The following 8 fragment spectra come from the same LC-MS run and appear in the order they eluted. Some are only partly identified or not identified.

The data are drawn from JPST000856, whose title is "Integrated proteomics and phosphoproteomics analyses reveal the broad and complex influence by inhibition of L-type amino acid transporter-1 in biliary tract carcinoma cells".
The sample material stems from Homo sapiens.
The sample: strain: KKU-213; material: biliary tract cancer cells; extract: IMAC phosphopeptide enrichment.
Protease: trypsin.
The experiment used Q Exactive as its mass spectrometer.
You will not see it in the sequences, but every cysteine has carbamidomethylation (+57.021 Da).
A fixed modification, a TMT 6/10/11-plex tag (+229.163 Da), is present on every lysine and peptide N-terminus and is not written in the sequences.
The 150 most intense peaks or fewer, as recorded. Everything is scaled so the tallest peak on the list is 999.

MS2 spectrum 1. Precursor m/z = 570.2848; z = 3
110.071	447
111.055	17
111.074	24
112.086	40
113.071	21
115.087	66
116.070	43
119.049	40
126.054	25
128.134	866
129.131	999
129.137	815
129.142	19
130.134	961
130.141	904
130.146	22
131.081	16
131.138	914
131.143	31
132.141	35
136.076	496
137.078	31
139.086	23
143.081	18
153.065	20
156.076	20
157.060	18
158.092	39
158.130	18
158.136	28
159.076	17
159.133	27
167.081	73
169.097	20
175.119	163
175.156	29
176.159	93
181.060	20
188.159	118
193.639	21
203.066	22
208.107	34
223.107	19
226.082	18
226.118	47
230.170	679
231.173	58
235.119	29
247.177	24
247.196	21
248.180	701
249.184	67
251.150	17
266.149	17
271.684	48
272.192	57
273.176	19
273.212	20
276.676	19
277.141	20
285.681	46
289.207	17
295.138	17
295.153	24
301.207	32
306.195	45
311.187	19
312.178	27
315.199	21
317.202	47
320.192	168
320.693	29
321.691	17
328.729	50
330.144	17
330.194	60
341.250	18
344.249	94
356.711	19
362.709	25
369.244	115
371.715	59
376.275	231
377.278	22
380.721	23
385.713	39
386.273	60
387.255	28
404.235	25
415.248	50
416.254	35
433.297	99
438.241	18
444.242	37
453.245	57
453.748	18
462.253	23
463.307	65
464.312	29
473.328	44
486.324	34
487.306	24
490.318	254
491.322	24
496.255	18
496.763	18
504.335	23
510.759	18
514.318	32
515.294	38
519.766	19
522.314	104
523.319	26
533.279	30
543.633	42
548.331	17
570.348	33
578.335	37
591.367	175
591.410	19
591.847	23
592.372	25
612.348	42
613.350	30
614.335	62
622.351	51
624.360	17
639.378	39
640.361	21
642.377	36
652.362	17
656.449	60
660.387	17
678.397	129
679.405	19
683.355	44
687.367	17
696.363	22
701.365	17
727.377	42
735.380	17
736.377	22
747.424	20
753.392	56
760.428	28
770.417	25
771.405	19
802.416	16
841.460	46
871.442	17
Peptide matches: {"RPSS[+79.9663]MYSTGGK": 0.55, "RPS[+79.9663]SMYSTGGK": 0.35}
Peaks accounted for for the leading candidate: 112.09 imm(R-NH3), 128.13 reporter ion, 129.13 reporter ion, 129.14 reporter ion, 129.14 reporter ion, 130.13 reporter ion, 130.14 reporter ion, 130.15 reporter ion, 131.14 reporter ion, 131.14 reporter ion, 132.14 reporter ion isotope, 136.08 imm(Y), 137.08 imm(Y) isotope, 193.64 b1^2, 230.17 tag ion, 231.17 tag ion isotope, 276.68 b3-H2O^2, 285.68 b3^2, 320.19 b4-H3PO4^2, 320.69 b4-H3PO4^2 isotope, 376.28 y1, 377.28 y1 isotope, 385.71 b5-H3PO4^2, 386.27 b1, 433.30 y2, 490.32 y3, 491.32 y3 isotope, 510.76 b7-H3PO4^2, 591.37 y4, 592.37 y4 isotope, 639.38 b4-H3PO4, 660.39 y5-H2O, 678.40 y5, 679.41 y5 isotope, 770.42 b5-H3PO4, 841.46 y6

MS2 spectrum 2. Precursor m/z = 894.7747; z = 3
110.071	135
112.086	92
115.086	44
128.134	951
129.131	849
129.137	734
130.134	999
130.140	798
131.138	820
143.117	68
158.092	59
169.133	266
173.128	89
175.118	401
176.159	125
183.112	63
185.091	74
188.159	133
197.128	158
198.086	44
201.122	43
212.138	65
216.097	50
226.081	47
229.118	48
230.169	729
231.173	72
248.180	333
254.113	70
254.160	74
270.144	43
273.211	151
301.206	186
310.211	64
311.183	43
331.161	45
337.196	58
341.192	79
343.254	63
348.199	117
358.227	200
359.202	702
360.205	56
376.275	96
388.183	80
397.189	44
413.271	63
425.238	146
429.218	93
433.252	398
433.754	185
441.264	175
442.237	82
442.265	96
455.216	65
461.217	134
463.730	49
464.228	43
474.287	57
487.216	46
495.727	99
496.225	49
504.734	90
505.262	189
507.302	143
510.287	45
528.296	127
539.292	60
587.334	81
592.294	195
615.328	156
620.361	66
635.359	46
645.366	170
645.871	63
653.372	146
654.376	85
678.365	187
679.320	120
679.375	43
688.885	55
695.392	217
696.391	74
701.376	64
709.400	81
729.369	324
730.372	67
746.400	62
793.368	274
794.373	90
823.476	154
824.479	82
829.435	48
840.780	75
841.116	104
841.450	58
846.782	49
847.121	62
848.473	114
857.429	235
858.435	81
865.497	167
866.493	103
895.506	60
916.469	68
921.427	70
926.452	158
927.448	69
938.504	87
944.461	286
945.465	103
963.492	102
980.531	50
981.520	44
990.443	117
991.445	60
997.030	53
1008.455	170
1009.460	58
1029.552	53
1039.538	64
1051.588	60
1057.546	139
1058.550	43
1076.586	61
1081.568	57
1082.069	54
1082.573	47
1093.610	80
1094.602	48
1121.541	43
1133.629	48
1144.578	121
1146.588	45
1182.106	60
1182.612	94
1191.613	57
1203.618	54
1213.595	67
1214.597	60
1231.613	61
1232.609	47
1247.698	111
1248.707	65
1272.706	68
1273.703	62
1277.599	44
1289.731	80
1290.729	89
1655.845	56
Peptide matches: {"AGM[+15.9949]SSNQSISSPVLDAVPRT[+79.9663]PSR": 0.98}
Peaks accounted for: 112.09 imm(R-NH3), 128.13 reporter ion, 129.13 reporter ion, 129.14 reporter ion, 130.13 reporter ion, 130.14 reporter ion, 131.14 reporter ion, 158.09 y1-NH3, 175.12 y1, 230.17 tag ion, 231.17 tag ion isotope, 273.21 a1, 301.21 b1, 310.21 int(PVL), 341.19 y3-H2O, 348.20 y6-H3PO4^2, 358.23 b2, 359.20 y3, 360.21 y3 isotope, 388.18 y6-H2O^2, 397.19 y6^2, 425.24 int(PVLD), 433.25 y8-H3PO4^2, 433.75 y8-H3PO4^2 isotope, 441.26 b3-CH4SO, 442.24 y4-H3PO4, 442.27 b3-CH4SO isotope, 505.26 b3, 528.30 b4-CH4SO, 592.29 b4, 615.33 b5-CH4SO, 645.37 y12-H3PO4^2, 645.87 y12-H3PO4^2 isotope, 679.32 b5, 688.89 y13-H3PO4^2, 695.39 y6-H3PO4, 696.39 y6-H3PO4 isotope, 729.37 b6-CH4SO, 730.37 b6-CH4SO isotope, 793.37 b6, 794.37 b6 isotope, 857.43 b7-CH4SO, 858.44 b7-CH4SO isotope, 865.50 y8-H3PO4, 866.49 y8-H3PO4 isotope, 921.43 b7, 944.46 b8-CH4SO, 945.47 b8-CH4SO isotope, 980.53 y9-H3PO4, 990.44 b8-H2O, 991.45 b8-H2O isotope, 997.03 y19-H3PO4^2, 1008.46 b8, 1009.46 b8 isotope, 1057.55 b9-CH4SO, 1058.55 b9-CH4SO isotope, 1093.61 y10-H3PO4, 1121.54 b9, 1144.58 b10-CH4SO, 1231.61 b11-CH4SO, 1232.61 b11-CH4SO isotope, 1277.60 b11-H2O, 1289.73 y12-H3PO4, 1290.73 y12-H3PO4 isotope, 1655.85 b15-CH4SO

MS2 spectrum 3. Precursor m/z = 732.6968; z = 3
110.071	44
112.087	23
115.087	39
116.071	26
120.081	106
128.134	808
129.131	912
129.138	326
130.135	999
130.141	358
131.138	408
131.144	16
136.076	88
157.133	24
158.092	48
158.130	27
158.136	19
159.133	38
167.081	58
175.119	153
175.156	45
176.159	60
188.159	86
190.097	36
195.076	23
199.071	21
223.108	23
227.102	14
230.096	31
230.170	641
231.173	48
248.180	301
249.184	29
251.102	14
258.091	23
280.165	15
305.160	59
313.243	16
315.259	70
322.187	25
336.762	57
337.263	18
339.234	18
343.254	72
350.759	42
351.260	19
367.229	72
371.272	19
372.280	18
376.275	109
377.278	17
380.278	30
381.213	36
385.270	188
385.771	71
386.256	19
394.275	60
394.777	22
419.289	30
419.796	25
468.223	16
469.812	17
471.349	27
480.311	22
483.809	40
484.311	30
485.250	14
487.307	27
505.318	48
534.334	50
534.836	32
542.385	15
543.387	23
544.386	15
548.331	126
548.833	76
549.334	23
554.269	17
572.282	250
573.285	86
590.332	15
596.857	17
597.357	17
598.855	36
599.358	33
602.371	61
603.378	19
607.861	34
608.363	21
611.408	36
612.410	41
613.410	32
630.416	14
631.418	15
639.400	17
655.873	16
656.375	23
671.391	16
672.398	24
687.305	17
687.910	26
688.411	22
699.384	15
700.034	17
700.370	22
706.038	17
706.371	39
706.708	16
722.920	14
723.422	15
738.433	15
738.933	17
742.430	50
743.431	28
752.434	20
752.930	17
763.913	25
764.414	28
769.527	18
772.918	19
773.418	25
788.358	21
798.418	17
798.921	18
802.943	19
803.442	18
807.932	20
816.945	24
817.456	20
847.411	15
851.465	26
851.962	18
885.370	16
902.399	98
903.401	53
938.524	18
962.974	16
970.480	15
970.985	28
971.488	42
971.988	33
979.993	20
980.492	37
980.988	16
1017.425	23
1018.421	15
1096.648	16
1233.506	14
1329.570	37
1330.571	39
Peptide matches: {"LKS[+79.9663]PSQDNTDSYFR": 0.98}
Peaks accounted for: 112.09 imm(R-NH3), 120.08 imm(F), 128.13 reporter ion, 129.13 reporter ion, 129.14 reporter ion, 130.14 reporter ion, 130.14 reporter ion, 131.14 reporter ion, 131.14 reporter ion, 136.08 imm(Y), 158.09 y1-NH3, 175.12 y1, 230.17 tag ion, 231.17 tag ion isotope, 305.16 y2-NH3, 315.26 a1, 322.19 y2, 343.25 b1, 350.76 b2^2, 351.26 b2^2 isotope, 385.27 b3-H3PO4^2, 385.77 b3-H3PO4^2 isotope, 468.22 y3-NH3, 485.25 y3, 554.27 y4-H2O, 572.28 y4, 573.29 y4 isotope, 590.33 b6^2, 598.86 b7-H3PO4^2, 599.36 b7-H3PO4^2 isotope, 655.87 b8-H3PO4^2, 656.38 b8-H3PO4^2 isotope, 687.31 y5, 700.03 parent-H3PO4^3, 700.37 parent-H3PO4^3 isotope, 763.91 b10-H3PO4^2, 764.41 b10-H3PO4^2 isotope, 769.53 b3-H3PO4, 788.36 y6, 847.41 b11-H2O^2, 885.37 y7-NH3, 902.40 y7, 903.40 y7 isotope, 1017.43 y8, 1018.42 y8 isotope, 1329.57 y11, 1330.57 y11 isotope

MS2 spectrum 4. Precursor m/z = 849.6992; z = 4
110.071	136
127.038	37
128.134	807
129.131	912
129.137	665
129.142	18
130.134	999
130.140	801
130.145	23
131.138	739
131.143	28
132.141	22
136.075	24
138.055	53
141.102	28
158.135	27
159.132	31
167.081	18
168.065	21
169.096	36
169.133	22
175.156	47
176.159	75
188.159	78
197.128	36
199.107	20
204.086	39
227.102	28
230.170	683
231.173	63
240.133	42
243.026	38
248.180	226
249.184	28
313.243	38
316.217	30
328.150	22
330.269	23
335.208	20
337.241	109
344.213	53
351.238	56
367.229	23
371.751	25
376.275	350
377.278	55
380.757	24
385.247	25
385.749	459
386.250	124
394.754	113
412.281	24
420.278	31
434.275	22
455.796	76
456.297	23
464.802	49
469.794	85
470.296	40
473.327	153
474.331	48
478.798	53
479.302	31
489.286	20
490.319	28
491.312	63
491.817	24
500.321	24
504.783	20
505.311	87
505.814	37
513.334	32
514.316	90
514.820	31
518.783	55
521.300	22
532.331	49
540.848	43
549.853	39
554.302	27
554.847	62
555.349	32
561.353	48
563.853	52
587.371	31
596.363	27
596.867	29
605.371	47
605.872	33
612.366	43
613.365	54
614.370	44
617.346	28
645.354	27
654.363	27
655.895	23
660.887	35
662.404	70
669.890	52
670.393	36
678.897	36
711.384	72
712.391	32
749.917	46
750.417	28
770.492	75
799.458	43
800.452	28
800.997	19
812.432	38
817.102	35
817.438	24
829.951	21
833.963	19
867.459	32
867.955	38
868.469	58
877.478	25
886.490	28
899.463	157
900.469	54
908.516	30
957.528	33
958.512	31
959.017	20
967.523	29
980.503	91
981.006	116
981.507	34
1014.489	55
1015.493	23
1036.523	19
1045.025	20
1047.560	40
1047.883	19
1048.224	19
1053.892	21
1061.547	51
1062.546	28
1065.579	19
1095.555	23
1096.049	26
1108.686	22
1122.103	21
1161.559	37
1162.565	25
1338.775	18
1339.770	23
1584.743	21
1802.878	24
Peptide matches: {"NKS[+79.9663]PAAVTEPETNKFDSTGYDK": 0.90}
Peaks accounted for: 128.13 reporter ion, 129.13 reporter ion, 129.14 reporter ion, 129.14 reporter ion, 130.13 reporter ion, 130.14 reporter ion, 130.15 reporter ion, 131.14 reporter ion, 131.14 reporter ion, 132.14 reporter ion isotope, 136.08 imm(Y), 230.17 tag ion, 231.17 tag ion isotope, 240.13 int(PAA), 316.22 a1, 328.15 int(TEP), 344.21 b1, 351.24 b2^2, 376.28 y1, 377.28 y1 isotope, 385.75 b3-H3PO4^2, 386.25 b3-H3PO4^2 isotope, 434.28 b4-H3PO4^2, 469.79 b5-H3PO4^2, 470.30 b5-H3PO4^2 isotope, 505.31 b6-H3PO4^2, 505.81 b6-H3PO4^2 isotope, 518.78 b5^2, 554.30 b6^2, 554.85 b7-H3PO4^2, 555.35 b7-H3PO4^2 isotope, 605.37 b8-H3PO4^2, 605.87 b8-H3PO4^2 isotope, 645.35 b8-H2O^2, 654.36 y3, 669.89 b9-H3PO4^2, 670.39 b9-H3PO4^2 isotope, 711.38 y4, 712.39 y4 isotope, 770.49 b3-H3PO4, 812.43 y5, 867.46 y11^2, 867.96 y11^2 isotope, 868.47 b3, 899.46 y6, 900.47 y6 isotope, 980.50 y13^2, 981.01 y13^2 isotope, 981.51 y13^2 2nd isotope, 1014.49 y7, 1015.49 y7 isotope, 1036.52 y14-NH3^2, 1045.03 y14^2, 1095.56 y15^2, 1096.05 y15^2 isotope, 1108.69 b7-H3PO4, 1161.56 y8, 1162.57 y8 isotope, 1338.78 b9-H3PO4, 1339.77 b9-H3PO4 isotope

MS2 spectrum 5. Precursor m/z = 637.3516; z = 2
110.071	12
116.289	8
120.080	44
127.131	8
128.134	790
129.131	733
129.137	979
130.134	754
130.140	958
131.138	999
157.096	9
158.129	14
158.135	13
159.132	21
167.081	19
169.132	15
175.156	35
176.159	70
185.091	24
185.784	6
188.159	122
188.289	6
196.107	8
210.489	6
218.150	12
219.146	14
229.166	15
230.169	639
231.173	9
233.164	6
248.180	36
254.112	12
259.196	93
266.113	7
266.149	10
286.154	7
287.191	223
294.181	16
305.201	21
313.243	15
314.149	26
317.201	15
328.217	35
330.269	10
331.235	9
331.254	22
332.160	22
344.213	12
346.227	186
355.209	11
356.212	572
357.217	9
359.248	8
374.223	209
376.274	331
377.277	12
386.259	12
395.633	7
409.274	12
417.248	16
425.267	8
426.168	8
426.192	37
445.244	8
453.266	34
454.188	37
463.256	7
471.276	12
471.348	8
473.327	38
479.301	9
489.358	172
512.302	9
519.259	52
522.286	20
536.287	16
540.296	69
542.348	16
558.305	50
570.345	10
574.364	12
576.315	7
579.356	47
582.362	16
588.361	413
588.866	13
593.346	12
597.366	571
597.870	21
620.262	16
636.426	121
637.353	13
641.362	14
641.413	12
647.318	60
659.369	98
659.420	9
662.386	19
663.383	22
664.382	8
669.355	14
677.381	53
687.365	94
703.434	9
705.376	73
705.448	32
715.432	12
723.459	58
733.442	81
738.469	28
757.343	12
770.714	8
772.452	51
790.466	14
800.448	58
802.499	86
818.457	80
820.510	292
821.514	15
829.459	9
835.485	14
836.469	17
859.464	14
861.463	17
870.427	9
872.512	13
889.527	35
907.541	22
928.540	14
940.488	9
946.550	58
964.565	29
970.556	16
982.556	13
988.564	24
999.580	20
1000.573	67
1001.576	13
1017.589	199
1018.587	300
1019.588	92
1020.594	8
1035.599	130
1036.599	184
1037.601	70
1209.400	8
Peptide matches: {"GS[+79.9663]PSFLK": 0.99}
Peaks accounted for: 120.08 imm(F), 127.13 reporter ion, 128.13 reporter ion, 129.13 reporter ion, 129.14 reporter ion, 130.13 reporter ion, 130.14 reporter ion, 131.14 reporter ion, 230.17 tag ion, 231.17 tag ion isotope, 259.20 a1, 287.19 b1, 314.15 int(PSF-H2O), 332.16 int(PSF), 356.21 b2-H3PO4, 357.22 b2-H3PO4 isotope, 359.25 y1-NH3, 376.27 y1, 377.28 y1 isotope, 426.19 a2, 445.24 int(PSFL), 453.27 b3-H3PO4, 454.19 b2, 471.35 y2-H2O, 489.36 y2, 540.30 b4-H3PO4, 588.36 parent-H3PO4^2, 588.87 parent-H3PO4^2 isotope, 620.26 b4-H2O, 637.35 parent^2, 687.37 b5-H3PO4, 705.45 y4-H2O, 723.46 y4, 800.45 b6-H3PO4, 802.50 y5-H2O, 820.51 y5, 821.51 y5 isotope, 889.53 y6-H3PO4

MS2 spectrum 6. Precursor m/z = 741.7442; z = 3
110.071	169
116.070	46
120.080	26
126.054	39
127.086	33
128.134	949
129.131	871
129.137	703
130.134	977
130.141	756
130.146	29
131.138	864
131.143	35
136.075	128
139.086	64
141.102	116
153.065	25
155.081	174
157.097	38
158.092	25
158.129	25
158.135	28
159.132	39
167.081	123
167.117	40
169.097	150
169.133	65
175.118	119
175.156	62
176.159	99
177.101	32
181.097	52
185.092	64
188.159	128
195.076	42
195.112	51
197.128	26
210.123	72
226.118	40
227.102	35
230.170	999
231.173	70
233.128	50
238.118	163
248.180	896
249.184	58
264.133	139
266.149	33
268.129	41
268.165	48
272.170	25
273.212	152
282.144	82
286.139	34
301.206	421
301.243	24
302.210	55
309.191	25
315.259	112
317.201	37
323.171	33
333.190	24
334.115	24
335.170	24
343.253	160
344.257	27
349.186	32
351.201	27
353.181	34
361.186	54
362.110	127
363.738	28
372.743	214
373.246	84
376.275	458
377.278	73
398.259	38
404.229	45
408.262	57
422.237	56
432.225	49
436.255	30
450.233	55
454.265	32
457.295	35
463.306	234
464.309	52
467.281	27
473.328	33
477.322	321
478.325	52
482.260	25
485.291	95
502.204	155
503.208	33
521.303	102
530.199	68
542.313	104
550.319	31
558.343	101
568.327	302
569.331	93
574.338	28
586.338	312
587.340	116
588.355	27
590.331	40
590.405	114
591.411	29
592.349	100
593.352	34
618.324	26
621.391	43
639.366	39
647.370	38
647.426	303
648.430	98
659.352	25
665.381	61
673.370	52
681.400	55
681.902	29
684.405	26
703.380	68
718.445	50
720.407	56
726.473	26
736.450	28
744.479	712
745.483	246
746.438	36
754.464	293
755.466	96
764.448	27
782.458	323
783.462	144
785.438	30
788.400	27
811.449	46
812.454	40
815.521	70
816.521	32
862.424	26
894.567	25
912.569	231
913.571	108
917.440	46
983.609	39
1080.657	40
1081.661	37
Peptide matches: {"APSTPVPPS[+79.9663]PAPAPGLTK": 0.99}
Peaks accounted for: 128.13 reporter ion, 129.13 reporter ion, 129.14 reporter ion, 130.13 reporter ion, 130.14 reporter ion, 130.15 reporter ion, 131.14 reporter ion, 131.14 reporter ion, 226.12 int(APG), 230.17 tag ion, 231.17 tag ion isotope, 266.15 int(PAP), 268.13 int(PST-H2O), 268.17 int(PGL), 273.21 a1, 286.14 int(PST), 301.21 b1, 302.21 b1 isotope, 323.17 int(PAPG), 362.11 int(PPS[+79.9663]), 363.74 y5-H2O^2, 372.74 y5^2, 373.25 y5^2 isotope, 376.28 y1, 377.28 y1 isotope, 398.26 b2, 408.26 y6^2, 436.26 int(PAPGL), 457.30 a3, 467.28 b3-H2O, 477.32 y2, 478.33 y2 isotope, 482.26 int(PSTPV), 485.29 b3, 530.20 int(PPS[+79.9663]PA), 558.34 a4, 568.33 b4-H2O, 569.33 b4-H2O isotope, 586.34 b4, 587.34 b4 isotope, 590.41 y3, 591.41 y3 isotope, 647.43 y4, 648.43 y4 isotope, 665.38 b5-H2O, 726.47 y5-H2O, 744.48 y5, 745.48 y5 isotope, 754.46 a6, 755.47 a6 isotope, 764.45 b6-H2O, 782.46 b6, 783.46 b6 isotope, 815.52 y6, 816.52 y6 isotope, 912.57 y7, 913.57 y7 isotope, 983.61 y8, 1080.66 y9, 1081.66 y9 isotope

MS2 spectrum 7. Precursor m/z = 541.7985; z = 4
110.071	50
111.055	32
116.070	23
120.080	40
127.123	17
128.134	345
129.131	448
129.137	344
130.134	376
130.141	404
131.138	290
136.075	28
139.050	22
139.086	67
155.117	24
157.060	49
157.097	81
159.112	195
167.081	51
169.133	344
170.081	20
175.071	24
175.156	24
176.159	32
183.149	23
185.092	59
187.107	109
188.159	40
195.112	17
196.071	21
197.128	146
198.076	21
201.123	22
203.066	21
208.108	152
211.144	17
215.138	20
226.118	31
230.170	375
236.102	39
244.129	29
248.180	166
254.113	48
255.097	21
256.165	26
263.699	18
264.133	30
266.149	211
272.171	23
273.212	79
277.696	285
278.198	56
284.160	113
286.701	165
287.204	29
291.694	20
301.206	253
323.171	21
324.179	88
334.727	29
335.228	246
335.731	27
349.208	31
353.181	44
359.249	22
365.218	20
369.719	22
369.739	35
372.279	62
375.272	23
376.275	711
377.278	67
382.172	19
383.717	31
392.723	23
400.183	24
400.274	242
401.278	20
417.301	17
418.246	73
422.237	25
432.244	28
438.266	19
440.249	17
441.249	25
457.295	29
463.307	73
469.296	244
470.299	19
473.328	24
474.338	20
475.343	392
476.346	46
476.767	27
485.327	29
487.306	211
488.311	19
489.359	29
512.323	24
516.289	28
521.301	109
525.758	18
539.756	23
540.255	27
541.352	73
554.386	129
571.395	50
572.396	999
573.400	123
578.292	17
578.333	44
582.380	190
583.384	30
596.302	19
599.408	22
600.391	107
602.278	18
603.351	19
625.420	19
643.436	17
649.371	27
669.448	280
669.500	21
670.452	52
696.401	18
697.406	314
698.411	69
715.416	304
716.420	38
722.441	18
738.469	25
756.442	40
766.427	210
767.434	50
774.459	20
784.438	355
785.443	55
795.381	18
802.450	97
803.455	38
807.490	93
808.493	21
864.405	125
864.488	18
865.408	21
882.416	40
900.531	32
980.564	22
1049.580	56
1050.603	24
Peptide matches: {"AVSLDS[+79.9663]PVSVGSSPPVK": 0.95}
Peaks accounted for: 127.12 reporter ion, 128.13 reporter ion, 129.13 reporter ion, 129.14 reporter ion, 130.13 reporter ion, 130.14 reporter ion, 131.14 reporter ion, 157.06 int(SS-H2O), 157.10 int(VG), 159.11 int(VS-CO), 167.08 int(SP-H2O), 169.13 int(PV-CO), 175.07 int(SS), 185.09 int(SP), 187.11 int(VS), 195.11 int(PP), 197.13 int(PV), 201.12 int(SL), 226.12 int(SVG-H2O), 230.17 tag ion, 244.13 int(SVG), 266.15 int(PVS-H2O), 273.21 a1, 284.16 int(PVS), 286.70 y3^2, 287.20 y3^2 isotope, 301.21 b1, 335.23 y4^2, 335.73 y4^2 isotope, 359.25 y1-NH3, 369.74 y5-H2O^2, 372.28 a2, 376.28 y1, 377.28 y1 isotope, 400.27 b2, 401.28 b2 isotope, 440.25 int(PVSVG), 469.30 b3-H2O, 470.30 b3-H2O isotope, 475.34 y2, 476.35 y2 isotope, 487.31 b3, 488.31 b3 isotope, 554.39 y3-H2O, 572.40 y3, 573.40 y3 isotope, 582.38 b4-H2O, 583.38 b4-H2O isotope, 600.39 b4, 669.45 y4, 670.45 y4 isotope, 697.41 b5-H2O, 698.41 b5-H2O isotope, 715.42 b5, 716.42 b5 isotope, 738.47 y5-H2O, 784.44 b6-H3PO4, 785.44 b6-H3PO4 isotope, 864.41 b6-H2O, 865.41 b6-H2O isotope, 882.42 b6, 900.53 y7, 980.56 b8-H3PO4

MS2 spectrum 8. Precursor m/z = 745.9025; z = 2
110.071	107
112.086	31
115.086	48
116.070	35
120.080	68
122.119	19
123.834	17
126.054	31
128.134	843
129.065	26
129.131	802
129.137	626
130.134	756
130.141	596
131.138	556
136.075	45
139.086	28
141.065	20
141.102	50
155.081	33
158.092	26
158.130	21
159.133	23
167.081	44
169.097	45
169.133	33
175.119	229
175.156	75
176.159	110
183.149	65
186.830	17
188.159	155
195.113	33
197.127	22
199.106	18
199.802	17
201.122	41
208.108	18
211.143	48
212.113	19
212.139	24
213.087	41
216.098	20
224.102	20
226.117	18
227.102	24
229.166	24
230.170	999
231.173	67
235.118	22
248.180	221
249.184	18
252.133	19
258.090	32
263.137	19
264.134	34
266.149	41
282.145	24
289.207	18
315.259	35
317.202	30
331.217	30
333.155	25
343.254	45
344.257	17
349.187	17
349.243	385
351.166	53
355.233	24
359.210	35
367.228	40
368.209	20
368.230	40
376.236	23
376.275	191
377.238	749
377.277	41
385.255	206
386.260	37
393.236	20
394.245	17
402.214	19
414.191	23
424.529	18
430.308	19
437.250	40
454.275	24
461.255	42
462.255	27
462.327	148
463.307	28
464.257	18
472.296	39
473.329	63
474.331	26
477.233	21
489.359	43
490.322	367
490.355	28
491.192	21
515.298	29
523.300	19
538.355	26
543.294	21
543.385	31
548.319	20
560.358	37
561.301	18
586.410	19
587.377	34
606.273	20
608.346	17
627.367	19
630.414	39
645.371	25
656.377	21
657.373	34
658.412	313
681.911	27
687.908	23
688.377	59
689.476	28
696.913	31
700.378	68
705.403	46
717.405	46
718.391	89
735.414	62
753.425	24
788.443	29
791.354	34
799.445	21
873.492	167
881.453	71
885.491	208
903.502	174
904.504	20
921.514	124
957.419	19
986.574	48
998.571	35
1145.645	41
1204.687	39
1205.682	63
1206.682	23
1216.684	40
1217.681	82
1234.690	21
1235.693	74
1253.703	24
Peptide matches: {"FIPAPPSS[+79.9663]PLR": 0.75, "FIPAPPS[+79.9663]SPLR": 0.20}
Peaks accounted for for the leading candidate: 112.09 imm(R-NH3), 120.08 imm(F), 128.13 reporter ion, 129.13 reporter ion, 129.14 reporter ion, 130.13 reporter ion, 130.14 reporter ion, 131.14 reporter ion, 158.09 y1-NH3, 175.12 y1, 230.17 tag ion, 231.17 tag ion isotope, 264.13 int(PPS-H2O), 266.15 int(PAP), 282.15 int(PPS), 349.24 a1, 368.21 y7-H3PO4^2, 377.24 b1, 385.26 y3, 386.26 y3 isotope, 454.28 y4-H3PO4, 462.33 a2, 490.32 b2, 587.38 b3, 630.41 a4, 658.41 b4, 696.91 parent-H3PO4^2, 735.41 y7-H3PO4, 903.50 y9-H3PO4, 904.50 y9-H3PO4 isotope